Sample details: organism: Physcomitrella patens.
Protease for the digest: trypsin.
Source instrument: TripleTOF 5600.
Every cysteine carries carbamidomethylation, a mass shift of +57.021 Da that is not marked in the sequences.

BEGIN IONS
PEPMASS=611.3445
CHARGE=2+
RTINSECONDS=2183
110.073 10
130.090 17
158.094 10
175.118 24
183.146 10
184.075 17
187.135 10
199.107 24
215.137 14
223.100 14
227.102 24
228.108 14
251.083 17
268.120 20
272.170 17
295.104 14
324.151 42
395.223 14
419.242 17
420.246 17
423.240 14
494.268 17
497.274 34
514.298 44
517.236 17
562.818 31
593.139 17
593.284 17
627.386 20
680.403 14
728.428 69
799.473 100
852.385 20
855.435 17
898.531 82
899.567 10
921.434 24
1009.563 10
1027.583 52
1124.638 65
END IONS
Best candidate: PPEVATLPLER (secure, 99%)
PTMs: none
Elemental formula: C55H92N14O17
Monoisotopic mass: 1220.6765 Da
Bond coverage: 8 of 10
Specificity: one end was not made by the enzyme
Residues the ladder does not order: P8-E10
Fragment ions:
799.47: y7
898.53: y8
728.43: y6
1124.64: y10
1027.58: y9
514.30: y4
324.15: b3
497.27: y4-NH3
562.82: y10^2+
199.11: PE-CO internal
227.10: PE internal
175.12: y1
627.39: y5
494.27: b5
215.14: TL internal
1009.56: y9-H2O
158.09: y1-NH3